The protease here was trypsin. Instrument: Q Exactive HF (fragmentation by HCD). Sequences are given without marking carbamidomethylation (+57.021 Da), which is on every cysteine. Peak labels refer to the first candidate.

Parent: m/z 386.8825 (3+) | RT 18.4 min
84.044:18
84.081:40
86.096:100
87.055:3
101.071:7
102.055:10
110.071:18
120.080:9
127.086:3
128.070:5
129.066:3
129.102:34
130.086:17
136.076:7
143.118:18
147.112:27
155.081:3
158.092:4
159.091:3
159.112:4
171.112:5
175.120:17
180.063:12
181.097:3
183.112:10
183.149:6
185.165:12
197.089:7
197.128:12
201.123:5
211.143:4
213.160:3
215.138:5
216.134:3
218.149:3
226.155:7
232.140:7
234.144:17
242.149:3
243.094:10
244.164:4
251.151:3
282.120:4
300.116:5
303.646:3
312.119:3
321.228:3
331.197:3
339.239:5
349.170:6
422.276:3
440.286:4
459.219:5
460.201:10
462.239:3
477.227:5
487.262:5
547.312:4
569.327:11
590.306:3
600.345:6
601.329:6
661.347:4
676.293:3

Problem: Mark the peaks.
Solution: 147.112 [y1], 234.144 [y2], 349.170 [y3], 477.227 [y4], 226.155 [b2], 339.239 [b3], 440.286 [b4], 569.327 [b5], 129.102 [y1-H2O], 130.086 [y1-NH3], 216.134 [y2-H2O], 459.219 [y4-H2O], 460.201 [y4-NH3], 321.228 [b3-H2O], 422.276 [b4-H2O], 84.044 [immonium E-H2O], 84.081 [immonium K-NH3], 86.096 [immonium L/I], 101.071 [immonium Q], 102.055 [immonium E]

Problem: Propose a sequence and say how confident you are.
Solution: KPITEIQDSK (prob. 99%)